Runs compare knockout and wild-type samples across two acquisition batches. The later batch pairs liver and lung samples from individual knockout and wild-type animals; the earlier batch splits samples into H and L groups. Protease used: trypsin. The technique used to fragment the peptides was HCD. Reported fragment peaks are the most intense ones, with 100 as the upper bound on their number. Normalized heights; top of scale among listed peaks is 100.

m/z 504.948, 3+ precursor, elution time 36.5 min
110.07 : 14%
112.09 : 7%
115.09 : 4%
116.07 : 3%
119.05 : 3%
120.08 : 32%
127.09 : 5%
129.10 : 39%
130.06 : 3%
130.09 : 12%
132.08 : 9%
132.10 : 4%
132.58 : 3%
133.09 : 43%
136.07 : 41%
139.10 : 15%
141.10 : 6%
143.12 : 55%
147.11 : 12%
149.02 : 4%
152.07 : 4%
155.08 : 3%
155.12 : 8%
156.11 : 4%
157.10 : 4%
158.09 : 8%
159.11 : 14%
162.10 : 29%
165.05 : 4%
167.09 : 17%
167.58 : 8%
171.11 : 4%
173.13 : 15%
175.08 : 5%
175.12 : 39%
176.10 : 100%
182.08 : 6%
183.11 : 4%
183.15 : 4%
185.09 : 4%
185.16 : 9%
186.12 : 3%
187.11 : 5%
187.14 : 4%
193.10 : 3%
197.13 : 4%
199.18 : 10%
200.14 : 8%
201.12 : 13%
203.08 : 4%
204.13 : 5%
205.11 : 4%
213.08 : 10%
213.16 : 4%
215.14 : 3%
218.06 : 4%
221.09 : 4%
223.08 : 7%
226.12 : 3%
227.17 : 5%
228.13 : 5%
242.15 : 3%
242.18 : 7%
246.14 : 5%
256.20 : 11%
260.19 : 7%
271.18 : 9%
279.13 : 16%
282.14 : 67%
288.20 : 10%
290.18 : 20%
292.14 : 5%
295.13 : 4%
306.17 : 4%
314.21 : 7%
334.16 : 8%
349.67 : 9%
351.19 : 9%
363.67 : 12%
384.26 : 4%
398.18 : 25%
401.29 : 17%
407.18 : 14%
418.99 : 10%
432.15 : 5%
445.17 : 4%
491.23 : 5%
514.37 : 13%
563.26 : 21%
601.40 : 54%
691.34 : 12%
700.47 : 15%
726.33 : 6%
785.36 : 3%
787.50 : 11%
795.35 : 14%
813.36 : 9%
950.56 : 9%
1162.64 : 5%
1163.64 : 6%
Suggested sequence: (+57.02)-RHPDYSVSLLLR (60%); alternatively RH(+57.02)PDYSVSLLLR (15%); alternatively anything else (25%)
Matched peaks (first sequence): 110.07 [H immonium]; 112.09 [R-NH3 immonium]; 136.07 [Y immonium]; 158.09 [y1-NH3]; 159.11 [internal SV-CO]; 167.09 [b2-H2O 2+]; 167.58 [b2-NH3 2+]; 173.13 [internal SL-CO]; 175.12 [y1]; 176.10 [b2 2+]; 183.11 [internal SL-H2O]; 185.09 [internal PD-CO]; 187.11 [internal SV]; 199.18 [internal LL-CO]; 201.12 [internal SL]; 213.08 [internal PD]; 227.17 [internal LL]; 271.18 [y2-NH3]; 282.14 [b4 2+]; 288.20 [y2]; 314.21 [internal SLL]; 334.16 [b2-NH3]; 351.19 [b2]; 363.67 [b5 2+]; 384.26 [y3-NH3]; 398.18 [b6-H2O 2+]; 401.29 [y3]; 407.18 [b6 2+]; 491.23 [b8-H2O 2+]; 514.37 [y4]; 563.26 [b4]; 601.40 [y5]; 700.47 [y6]; 726.33 [b5]; 787.50 [y7]; 795.35 [b6-H2O]; 813.36 [b6]; 950.56 [y8]; 1162.64 [y10]; 1163.64 [y10 iso1]